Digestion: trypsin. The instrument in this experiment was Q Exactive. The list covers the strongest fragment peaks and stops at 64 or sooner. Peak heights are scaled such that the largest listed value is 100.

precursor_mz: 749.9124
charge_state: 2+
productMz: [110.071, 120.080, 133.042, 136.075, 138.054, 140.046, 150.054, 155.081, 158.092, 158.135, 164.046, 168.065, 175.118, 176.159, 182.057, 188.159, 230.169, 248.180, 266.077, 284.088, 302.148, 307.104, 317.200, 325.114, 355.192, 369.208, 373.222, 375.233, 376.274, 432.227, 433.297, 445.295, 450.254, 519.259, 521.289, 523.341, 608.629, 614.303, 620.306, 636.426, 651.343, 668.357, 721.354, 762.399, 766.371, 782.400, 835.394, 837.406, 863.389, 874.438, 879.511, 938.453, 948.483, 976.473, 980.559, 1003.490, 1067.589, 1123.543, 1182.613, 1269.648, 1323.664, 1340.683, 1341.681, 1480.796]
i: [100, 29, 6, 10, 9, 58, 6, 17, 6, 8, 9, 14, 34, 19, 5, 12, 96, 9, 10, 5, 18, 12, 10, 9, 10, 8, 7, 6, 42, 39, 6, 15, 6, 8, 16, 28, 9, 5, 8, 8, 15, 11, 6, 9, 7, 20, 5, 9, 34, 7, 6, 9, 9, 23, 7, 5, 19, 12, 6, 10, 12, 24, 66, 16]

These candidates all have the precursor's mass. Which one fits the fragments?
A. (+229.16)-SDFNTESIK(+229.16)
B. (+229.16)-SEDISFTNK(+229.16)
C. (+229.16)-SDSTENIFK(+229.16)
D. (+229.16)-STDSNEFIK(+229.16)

Answer C: (+229.16)-SDSTENIFK(+229.16). In terms of matched b and y ions, the counts are 6 for A, 4 for B, 14 for C and 8 for D.

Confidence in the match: 99%
Explained peaks: intact tag at 230.169, y1 at 376.274, b2 at 432.227, b6 at 863.389, F immonium at 120.080, y2 at 523.341, b7 at 976.473, y7 at 1067.589, b8 at 1123.543, b1 at 317.200, a7 at 948.483, y3 at 636.426, b4 at 620.306, b3 at 519.259, y6 at 980.559, y8 at 1182.613, y5 at 879.511, a6 at 835.394